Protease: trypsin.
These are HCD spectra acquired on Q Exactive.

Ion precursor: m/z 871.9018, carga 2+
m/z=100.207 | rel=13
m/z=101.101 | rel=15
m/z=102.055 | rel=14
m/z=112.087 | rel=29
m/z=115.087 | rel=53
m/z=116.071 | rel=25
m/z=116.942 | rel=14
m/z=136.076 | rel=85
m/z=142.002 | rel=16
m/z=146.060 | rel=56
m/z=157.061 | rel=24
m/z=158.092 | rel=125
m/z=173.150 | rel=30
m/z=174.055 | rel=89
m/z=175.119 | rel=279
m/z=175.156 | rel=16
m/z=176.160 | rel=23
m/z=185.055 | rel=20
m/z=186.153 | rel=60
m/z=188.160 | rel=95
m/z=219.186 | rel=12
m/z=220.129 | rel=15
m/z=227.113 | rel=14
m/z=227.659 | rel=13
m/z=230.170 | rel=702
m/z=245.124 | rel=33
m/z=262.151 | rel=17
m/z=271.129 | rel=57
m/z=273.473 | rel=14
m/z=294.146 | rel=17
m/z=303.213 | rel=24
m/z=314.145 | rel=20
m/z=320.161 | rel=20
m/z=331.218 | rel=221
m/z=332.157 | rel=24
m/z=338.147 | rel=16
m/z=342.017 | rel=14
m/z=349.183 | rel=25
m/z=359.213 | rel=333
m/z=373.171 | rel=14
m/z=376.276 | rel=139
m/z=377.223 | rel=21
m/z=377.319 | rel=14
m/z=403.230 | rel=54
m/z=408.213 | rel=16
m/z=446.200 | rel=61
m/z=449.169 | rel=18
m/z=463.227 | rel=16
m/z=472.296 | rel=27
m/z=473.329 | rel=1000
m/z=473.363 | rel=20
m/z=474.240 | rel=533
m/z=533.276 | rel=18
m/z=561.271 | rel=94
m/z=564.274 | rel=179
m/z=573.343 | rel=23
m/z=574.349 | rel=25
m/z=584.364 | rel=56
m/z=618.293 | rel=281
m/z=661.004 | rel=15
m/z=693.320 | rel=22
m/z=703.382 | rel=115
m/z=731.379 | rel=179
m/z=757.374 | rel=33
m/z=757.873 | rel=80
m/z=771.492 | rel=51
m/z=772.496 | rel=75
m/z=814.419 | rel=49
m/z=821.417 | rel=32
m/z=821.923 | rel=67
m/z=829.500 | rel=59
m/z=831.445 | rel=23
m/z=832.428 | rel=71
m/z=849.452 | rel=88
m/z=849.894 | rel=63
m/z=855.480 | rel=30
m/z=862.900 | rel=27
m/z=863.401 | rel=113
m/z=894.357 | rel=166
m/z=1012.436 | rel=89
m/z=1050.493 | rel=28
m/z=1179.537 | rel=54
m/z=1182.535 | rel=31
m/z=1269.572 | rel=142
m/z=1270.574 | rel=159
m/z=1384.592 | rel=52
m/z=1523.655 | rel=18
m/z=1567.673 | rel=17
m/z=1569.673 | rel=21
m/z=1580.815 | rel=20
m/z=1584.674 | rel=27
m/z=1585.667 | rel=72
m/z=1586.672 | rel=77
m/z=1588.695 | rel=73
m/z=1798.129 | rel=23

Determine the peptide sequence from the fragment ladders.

With a charge of 2+, the precursor at m/z 871.9018 amounts to 1741.789 Da as a neutral molecule.

y series read C-terminus first; origin at water plus a proton (19.018):
y1 175.119: +156.101 = R
y2 262.151: +87.032 = S
y3 349.183: +87.032 = S
y4 463.227: +114.044 = N
y5 564.274: +101.047 = T
y6 693.320: +129.046 = E
y 1012.436: +319.116 = a gap of unknown composition
y 1182.535: +170.099 = a gap that may be A + V, or G + L/I (this step gives no order)
y 1269.572: +87.037 = S
y 1384.592: +115.020 = D
Between the last y ion and the whole peptide (MH+): 358.20 = E with the terminal +229.16

Beginning at a proton (1.007), read the b ions from the N-terminus:
b1 359.213: +358.206 = E with the terminal +229.16
b2 474.240: +115.027 = D
b3 561.271: +87.031 = S
b4 618.293: +57.022 = G
b5 731.379: +113.086 = L/I
b6 832.428: +101.049 = T
b 1050.493: +218.065 = a gap that may be A + M(+15.99), or M + S (this step gives no order)
b 1179.537: +129.044 = E

Together the steps give (+229.16)-EDSGLT[gap 218.065]ETNSSR, with each open stretch written as its mass. Each L may be isoleucine.

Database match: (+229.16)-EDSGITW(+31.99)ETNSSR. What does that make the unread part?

218.065: W(+31.99), 218.069 by calculation
Total: 1741.796 Da calculated, 1741.789 Da from the precursor.

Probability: 0.90
Fragment matches: 102.055 -> E immonium, 112.087 -> R-NH3 immonium, 158.092 -> y1-NH3, 175.119 -> y1, 230.170 -> tag ion, 245.124 -> y2-NH3, 262.151 -> y2, 331.218 -> a1, 332.157 -> y3-NH3, 349.183 -> y3, 359.213 -> b1, 373.171 -> internal-DSGI, 446.200 -> y4-NH3, 449.169 -> internal-TW(+31.99)E, 463.227 -> y4, 474.240 -> b2, 533.276 -> a3, 561.271 -> b3, 564.274 -> y5, 618.293 -> b4, 693.320 -> y6, 703.382 -> a5, 731.379 -> b5, 814.419 -> b6-H2O, 832.428 -> b6, 862.900 -> precursor-H2O++, 863.401 -> precursor-NH3++, 894.357 -> y7-NH3, 1012.436 -> y8, 1050.493 -> b7, 1179.537 -> b8, 1182.535 -> y10, 1269.572 -> y11, 1270.574 -> y11 13C, 1384.592 -> y12